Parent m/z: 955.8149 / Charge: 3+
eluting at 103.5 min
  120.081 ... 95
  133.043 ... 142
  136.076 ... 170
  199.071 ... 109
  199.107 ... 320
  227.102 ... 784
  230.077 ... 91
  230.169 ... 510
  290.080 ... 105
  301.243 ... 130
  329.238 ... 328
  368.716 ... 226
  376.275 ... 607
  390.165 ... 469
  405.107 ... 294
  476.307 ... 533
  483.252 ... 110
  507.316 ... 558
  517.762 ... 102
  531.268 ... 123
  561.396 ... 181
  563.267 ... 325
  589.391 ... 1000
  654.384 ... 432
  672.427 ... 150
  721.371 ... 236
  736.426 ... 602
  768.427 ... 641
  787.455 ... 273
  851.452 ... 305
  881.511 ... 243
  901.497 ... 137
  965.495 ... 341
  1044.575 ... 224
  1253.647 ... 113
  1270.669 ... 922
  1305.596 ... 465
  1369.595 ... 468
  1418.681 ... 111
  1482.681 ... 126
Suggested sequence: (+229.16)-VFIM(+15.99)DNC(+57.02)EDLIPEYLNFMK(+229.16)
Estimated probability: 0.99
Calculated monoisotopic mass: 2864.4204 Da
Explained intensity: 91%
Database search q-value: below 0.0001
Protein match: Heat shock protein 83 (Hsp83, P02828)
Position in protein: 353-371
Peak assignments: 120.081 immonium F, 133.043 immonium C(cam), 136.076 immonium Y, 199.107 int PE-CO, 227.102 int PE, 230.077 int DN, 230.169 tag ion, 290.080 int C(+57.02)E, 301.243 a1, 329.238 b1, 376.275 y1, 390.165 int PEY, 405.107 int C(+57.02)ED, 476.307 b2, 507.316 y2, 561.396 a3, 589.391 b3, 654.384 y3, 672.427 b4-CH4SO, 736.426 b4, 768.427 y4, 787.455 b5-CH4SO, 851.452 b5, 881.511 y5, 901.497 b6-CH4SO, 965.495 b6, 1044.575 y6, 1253.647 y8-NH3, 1270.669 y8, 1305.596 b9-CH4SO, 1369.595 b9, 1418.681 b10-CH4SO, 1482.681 b10

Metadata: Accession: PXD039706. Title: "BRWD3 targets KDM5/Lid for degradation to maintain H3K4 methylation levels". The sample analysed here came from Drosophila melanogaster. Conditions of this sample: material: embryos; time: 18-24 h after egg laying; extract: anti-HA immunoprecipitation; mixed conditions: BRWD3-HA IP and Oregon-R control IP, 3 replicates each. Enzyme used for proteolysis: trypsin. Precursors were fragmented using HCD; instrument: Orbitrap Fusion.